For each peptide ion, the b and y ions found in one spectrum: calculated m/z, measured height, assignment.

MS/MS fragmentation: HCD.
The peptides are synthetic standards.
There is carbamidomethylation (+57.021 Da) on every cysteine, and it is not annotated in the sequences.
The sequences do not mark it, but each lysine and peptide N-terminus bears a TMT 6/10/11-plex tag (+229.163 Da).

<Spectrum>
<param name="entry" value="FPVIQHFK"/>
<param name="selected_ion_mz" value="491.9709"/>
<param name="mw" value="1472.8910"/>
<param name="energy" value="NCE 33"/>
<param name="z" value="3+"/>
<data>
  <pt mz="330.71" rel="390" annotation="y(3)++"/>
  <pt mz="376.28" rel="490" annotation="y(1)"/>
  <pt mz="377.24" rel="330" annotation="b(1)"/>
  <pt mz="394.73" rel="20" annotation="y(4)++"/>
  <pt mz="451.28" rel="40" annotation="y(5)++"/>
  <pt mz="474.29" rel="90" annotation="b(2)"/>
  <pt mz="476.28" rel="120" annotation="b(6)++"/>
  <pt mz="523.34" rel="999" annotation="y(2)"/>
  <pt mz="549.34" rel="90" annotation="y(7)++"/>
  <pt mz="573.36" rel="809" annotation="b(3)"/>
  <pt mz="660.40" rel="549" annotation="y(3)"/>
  <pt mz="686.44" rel="470" annotation="b(4)"/>
  <pt mz="788.46" rel="80" annotation="y(4)"/>
  <pt mz="814.50" rel="400" annotation="b(5)"/>
  <pt mz="901.55" rel="10" annotation="y(5)"/>
</data>
</Spectrum>

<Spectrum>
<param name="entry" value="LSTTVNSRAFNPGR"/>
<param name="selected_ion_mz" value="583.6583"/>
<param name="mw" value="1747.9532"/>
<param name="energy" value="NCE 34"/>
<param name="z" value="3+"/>
<data>
  <pt mz="175.12" rel="589" annotation="y(1)"/>
  <pt mz="232.14" rel="32" annotation="y(2)"/>
  <pt mz="329.19" rel="315" annotation="y(3)"/>
  <pt mz="343.25" rel="210" annotation="b(1)"/>
  <pt mz="409.23" rel="32" annotation="y(7)++"/>
  <pt mz="430.29" rel="84" annotation="b(2)"/>
  <pt mz="443.24" rel="179" annotation="y(4)"/>
  <pt mz="452.74" rel="84" annotation="y(8)++"/>
  <pt mz="509.76" rel="21" annotation="y(9)++"/>
  <pt mz="531.33" rel="158" annotation="b(3)"/>
  <pt mz="544.82" rel="315" annotation="b(8)++"/>
  <pt mz="580.34" rel="84" annotation="b(9)++"/>
  <pt mz="590.30" rel="263" annotation="y(5)"/>
  <pt mz="609.82" rel="42" annotation="y(11)++"/>
  <pt mz="632.38" rel="484" annotation="b(4)"/>
  <pt mz="653.87" rel="210" annotation="b(10)++"/>
  <pt mz="660.34" rel="95" annotation="y(12)++"/>
  <pt mz="661.34" rel="452" annotation="y(6)"/>
  <pt mz="703.86" rel="494" annotation="y(13)++"/>
  <pt mz="710.89" rel="999" annotation="b(11)++"/>
  <pt mz="731.45" rel="242" annotation="b(5)"/>
  <pt mz="759.42" rel="42" annotation="b(12)++"/>
  <pt mz="787.93" rel="641" annotation="b(13)++"/>
  <pt mz="845.49" rel="63" annotation="b(6)"/>
</data>
</Spectrum>

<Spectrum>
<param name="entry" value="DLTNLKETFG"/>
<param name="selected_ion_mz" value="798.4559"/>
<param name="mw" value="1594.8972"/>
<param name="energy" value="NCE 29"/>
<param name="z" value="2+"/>
<data>
  <pt mz="223.11" rel="30" annotation="y(2)"/>
  <pt mz="345.20" rel="549" annotation="b(1)"/>
  <pt mz="458.28" rel="280" annotation="b(2)"/>
  <pt mz="559.33" rel="160" annotation="b(3)"/>
  <pt mz="572.36" rel="559" annotation="b(6)++"/>
  <pt mz="636.88" rel="999" annotation="b(7)++"/>
  <pt mz="687.41" rel="969" annotation="b(8)++"/>
  <pt mz="760.94" rel="919" annotation="b(9)++"/>
  <pt mz="786.46" rel="220" annotation="b(5)"/>
  <pt mz="810.46" rel="230" annotation="y(5)"/>
  <pt mz="923.54" rel="110" annotation="y(6)"/>
  <pt mz="1037.58" rel="120" annotation="y(7)"/>
  <pt mz="1138.63" rel="190" annotation="y(8)"/>
  <pt mz="1251.71" rel="230" annotation="y(9)"/>
</data>
</Spectrum>

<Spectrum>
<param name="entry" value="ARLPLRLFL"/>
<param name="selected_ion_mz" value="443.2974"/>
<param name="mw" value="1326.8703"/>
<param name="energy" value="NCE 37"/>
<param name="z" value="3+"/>
<data>
  <pt mz="132.10" rel="259" annotation="y(1)"/>
  <pt mz="229.16" rel="999" annotation="b(2)++"/>
  <pt mz="279.17" rel="185" annotation="y(2)"/>
  <pt mz="285.70" rel="185" annotation="b(3)++"/>
  <pt mz="301.21" rel="185" annotation="b(1)"/>
  <pt mz="334.23" rel="55" annotation="b(4)++"/>
  <pt mz="379.75" rel="92" annotation="y(6)++"/>
  <pt mz="390.77" rel="185" annotation="b(5)++"/>
  <pt mz="457.31" rel="55" annotation="b(2)"/>
  <pt mz="468.82" rel="74" annotation="b(6)++"/>
  <pt mz="525.36" rel="111" annotation="b(7)++"/>
  <pt mz="548.36" rel="204" annotation="y(4)"/>
  <pt mz="661.44" rel="185" annotation="y(5)"/>
  <pt mz="758.49" rel="684" annotation="y(6)"/>
  <pt mz="780.53" rel="37" annotation="b(5)"/>
  <pt mz="871.58" rel="130" annotation="y(7)"/>
</data>
</Spectrum>

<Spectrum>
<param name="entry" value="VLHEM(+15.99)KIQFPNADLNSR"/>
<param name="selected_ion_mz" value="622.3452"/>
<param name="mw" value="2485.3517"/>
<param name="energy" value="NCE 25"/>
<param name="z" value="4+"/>
<data>
  <pt mz="175.12" rel="30" annotation="y(1)"/>
  <pt mz="290.19" rel="50" annotation="b(3)++"/>
  <pt mz="354.72" rel="50" annotation="b(4)++"/>
  <pt mz="376.19" rel="30" annotation="y(3)"/>
  <pt mz="404.91" rel="70" annotation="b(6)+++"/>
  <pt mz="428.23" rel="40" annotation="b(5)++"/>
  <pt mz="442.32" rel="30" annotation="b(2)"/>
  <pt mz="442.61" rel="180" annotation="b(7)+++"/>
  <pt mz="443.72" rel="480" annotation="y(8)++"/>
  <pt mz="485.29" rel="589" annotation="b(8)+++"/>
  <pt mz="489.28" rel="120" annotation="y(4)"/>
  <pt mz="517.26" rel="130" annotation="y(9)++"/>
  <pt mz="534.31" rel="999" annotation="b(9)+++"/>
  <pt mz="566.67" rel="40" annotation="b(10)+++"/>
  <pt mz="579.38" rel="90" annotation="b(3)"/>
  <pt mz="604.30" rel="140" annotation="y(5)"/>
  <pt mz="604.68" rel="150" annotation="b(11)+++"/>
  <pt mz="628.36" rel="90" annotation="b(12)+++"/>
  <pt mz="636.67" rel="30" annotation="y(14)+++"/>
  <pt mz="663.40" rel="60" annotation="b(7)++"/>
  <pt mz="666.70" rel="150" annotation="b(13)+++"/>
  <pt mz="675.34" rel="130" annotation="y(6)"/>
  <pt mz="704.40" rel="20" annotation="b(14)+++"/>
  <pt mz="708.42" rel="20" annotation="b(4)"/>
  <pt mz="727.43" rel="190" annotation="b(8)++"/>
  <pt mz="742.41" rel="10" annotation="b(15)+++"/>
  <pt mz="789.38" rel="140" annotation="y(7)"/>
  <pt mz="800.97" rel="410" annotation="b(9)++"/>
  <pt mz="816.46" rel="40" annotation="y(12)++"/>
  <pt mz="886.44" rel="709" annotation="y(8)"/>
  <pt mz="889.97" rel="40" annotation="y(13)++"/>
  <pt mz="906.52" rel="10" annotation="b(11)++"/>
  <pt mz="954.50" rel="20" annotation="y(14)++"/>
  <pt mz="999.55" rel="10" annotation="b(13)++"/>
  <pt mz="1033.51" rel="170" annotation="y(9)"/>
  <pt mz="1161.56" rel="60" annotation="y(10)"/>
</data>
</Spectrum>

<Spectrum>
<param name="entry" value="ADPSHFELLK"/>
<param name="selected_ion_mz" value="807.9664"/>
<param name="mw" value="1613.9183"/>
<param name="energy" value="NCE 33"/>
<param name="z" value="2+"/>
<data>
  <pt mz="301.21" rel="80" annotation="b(1)"/>
  <pt mz="376.28" rel="300" annotation="y(1)"/>
  <pt mz="416.23" rel="999" annotation="b(2)"/>
  <pt mz="489.36" rel="140" annotation="y(2)"/>
  <pt mz="507.25" rel="20" annotation="b(7)++"/>
  <pt mz="508.31" rel="30" annotation="y(6)++"/>
  <pt mz="600.35" rel="100" annotation="y(8)++"/>
  <pt mz="602.44" rel="150" annotation="y(3)"/>
  <pt mz="657.87" rel="30" annotation="y(9)++"/>
  <pt mz="731.49" rel="140" annotation="y(4)"/>
  <pt mz="737.38" rel="80" annotation="b(5)"/>
  <pt mz="878.55" rel="160" annotation="y(5)"/>
  <pt mz="884.45" rel="50" annotation="b(6)"/>
  <pt mz="1013.49" rel="90" annotation="b(7)"/>
  <pt mz="1015.61" rel="60" annotation="y(6)"/>
  <pt mz="1102.65" rel="30" annotation="y(7)"/>
  <pt mz="1126.57" rel="90" annotation="b(8)"/>
  <pt mz="1199.70" rel="529" annotation="y(8)"/>
  <pt mz="1239.66" rel="80" annotation="b(9)"/>
  <pt mz="1314.73" rel="40" annotation="y(9)"/>
</data>
</Spectrum>

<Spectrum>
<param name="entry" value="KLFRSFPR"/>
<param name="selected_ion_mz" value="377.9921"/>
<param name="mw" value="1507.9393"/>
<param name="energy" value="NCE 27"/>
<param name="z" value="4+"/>
<data>
  <pt mz="272.17" rel="999" annotation="y(2)"/>
  <pt mz="335.23" rel="500" annotation="b(4)+++"/>
  <pt mz="350.76" rel="500" annotation="b(2)++"/>
  <pt mz="413.27" rel="500" annotation="b(6)+++"/>
  <pt mz="506.27" rel="500" annotation="y(4)"/>
</data>
</Spectrum>

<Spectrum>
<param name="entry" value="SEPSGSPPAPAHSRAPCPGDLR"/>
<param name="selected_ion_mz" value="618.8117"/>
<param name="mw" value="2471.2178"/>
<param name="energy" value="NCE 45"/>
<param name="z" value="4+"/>
<data>
  <pt mz="175.12" rel="360" annotation="y(1)"/>
  <pt mz="288.20" rel="999" annotation="y(2)"/>
  <pt mz="317.20" rel="130" annotation="b(1)"/>
  <pt mz="446.24" rel="669" annotation="b(2)"/>
  <pt mz="543.30" rel="60" annotation="b(3)"/>
  <pt mz="557.30" rel="80" annotation="y(5)"/>
  <pt mz="564.78" rel="50" annotation="y(10)++"/>
  <pt mz="630.33" rel="140" annotation="b(4)"/>
  <pt mz="633.31" rel="60" annotation="y(11)++"/>
  <pt mz="668.83" rel="40" annotation="y(12)++"/>
  <pt mz="687.35" rel="320" annotation="b(5)"/>
  <pt mz="717.36" rel="120" annotation="y(13)++"/>
  <pt mz="752.88" rel="60" annotation="y(14)++"/>
  <pt mz="774.38" rel="240" annotation="b(6)"/>
  <pt mz="801.40" rel="110" annotation="y(15)++"/>
  <pt mz="814.39" rel="110" annotation="y(7)"/>
  <pt mz="849.93" rel="20" annotation="y(16)++"/>
  <pt mz="885.42" rel="80" annotation="y(8)"/>
</data>
</Spectrum>

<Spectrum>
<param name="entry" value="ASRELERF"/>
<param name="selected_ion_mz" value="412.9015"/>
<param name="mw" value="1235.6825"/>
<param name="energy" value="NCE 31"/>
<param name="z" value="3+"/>
<data>
  <pt mz="166.09" rel="500" annotation="y(1)"/>
  <pt mz="272.67" rel="500" annotation="b(3)++"/>
  <pt mz="301.21" rel="380" annotation="b(1)"/>
  <pt mz="322.19" rel="470" annotation="y(2)"/>
  <pt mz="337.20" rel="370" annotation="b(4)++"/>
  <pt mz="388.24" rel="400" annotation="b(2)"/>
  <pt mz="393.74" rel="330" annotation="b(5)++"/>
  <pt mz="451.23" rel="619" annotation="y(3)"/>
  <pt mz="458.26" rel="999" annotation="b(6)++"/>
  <pt mz="468.75" rel="350" annotation="y(7)++"/>
  <pt mz="564.31" rel="869" annotation="y(4)"/>
  <pt mz="693.36" rel="579" annotation="y(5)"/>
</data>
</Spectrum>

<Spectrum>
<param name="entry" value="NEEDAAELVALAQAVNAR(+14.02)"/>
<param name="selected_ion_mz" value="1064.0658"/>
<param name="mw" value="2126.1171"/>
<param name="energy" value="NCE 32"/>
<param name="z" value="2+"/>
<data>
  <pt mz="189.13" rel="270" annotation="y(1)"/>
  <pt mz="260.17" rel="70" annotation="y(2)"/>
  <pt mz="344.21" rel="220" annotation="b(1)"/>
  <pt mz="374.21" rel="90" annotation="y(3)"/>
  <pt mz="473.26" rel="340" annotation="b(2)"/>
  <pt mz="544.32" rel="80" annotation="y(5)"/>
  <pt mz="602.30" rel="250" annotation="b(3)"/>
  <pt mz="672.38" rel="110" annotation="y(6)"/>
  <pt mz="717.33" rel="999" annotation="b(4)"/>
  <pt mz="743.42" rel="270" annotation="y(7)"/>
  <pt mz="788.36" rel="320" annotation="b(5)"/>
  <pt mz="827.94" rel="100" annotation="y(16)++"/>
  <pt mz="856.50" rel="150" annotation="y(8)"/>
  <pt mz="859.40" rel="250" annotation="b(6)"/>
  <pt mz="927.54" rel="400" annotation="y(9)"/>
  <pt mz="988.44" rel="460" annotation="b(7)"/>
  <pt mz="1026.61" rel="280" annotation="y(10)"/>
  <pt mz="1101.53" rel="360" annotation="b(8)"/>
  <pt mz="1139.69" rel="250" annotation="y(11)"/>
  <pt mz="1200.59" rel="400" annotation="b(9)"/>
  <pt mz="1268.73" rel="160" annotation="y(12)"/>
  <pt mz="1271.63" rel="300" annotation="b(10)"/>
  <pt mz="1339.77" rel="130" annotation="y(13)"/>
  <pt mz="1384.72" rel="160" annotation="b(11)"/>
  <pt mz="1410.81" rel="380" annotation="y(14)"/>
  <pt mz="1455.75" rel="100" annotation="b(12)"/>
  <pt mz="1525.83" rel="110" annotation="y(15)"/>
  <pt mz="1654.88" rel="100" annotation="y(16)"/>
  <pt mz="1783.92" rel="60" annotation="y(17)"/>
</data>
</Spectrum>